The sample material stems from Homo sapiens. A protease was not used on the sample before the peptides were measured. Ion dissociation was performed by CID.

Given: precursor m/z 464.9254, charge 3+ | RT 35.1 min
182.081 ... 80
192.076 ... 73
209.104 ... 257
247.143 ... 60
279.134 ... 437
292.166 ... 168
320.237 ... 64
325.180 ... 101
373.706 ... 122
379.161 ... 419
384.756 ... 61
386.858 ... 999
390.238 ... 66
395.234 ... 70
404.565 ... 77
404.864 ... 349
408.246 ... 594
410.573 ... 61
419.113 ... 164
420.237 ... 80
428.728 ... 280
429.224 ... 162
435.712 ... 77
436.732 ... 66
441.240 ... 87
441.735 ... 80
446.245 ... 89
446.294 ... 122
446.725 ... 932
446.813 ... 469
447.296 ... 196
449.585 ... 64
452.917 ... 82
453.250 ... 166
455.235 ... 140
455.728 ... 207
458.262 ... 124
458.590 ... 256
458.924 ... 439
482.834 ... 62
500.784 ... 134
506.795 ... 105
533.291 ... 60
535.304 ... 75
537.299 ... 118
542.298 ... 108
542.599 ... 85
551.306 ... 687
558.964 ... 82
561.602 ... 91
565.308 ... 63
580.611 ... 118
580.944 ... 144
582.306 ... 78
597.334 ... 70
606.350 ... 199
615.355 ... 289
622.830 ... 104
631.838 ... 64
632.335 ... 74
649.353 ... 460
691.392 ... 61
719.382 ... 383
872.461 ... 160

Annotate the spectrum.
y1: 182.081
y5: 537.299
y8: 872.461
y8(2+): 436.732
y9(2+): 500.784
y10(2+): 551.306
y11(2+): 615.355
y11(3+): 410.573
b2: 292.166
b10(2+): 542.298
b11(2+): 606.350
b10-H2O(2+): 533.291
b11-H2O(2+): 597.334
precursor-H2O(3+): 458.924

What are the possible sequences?
1) YKTKPTHGIGKY, 0.99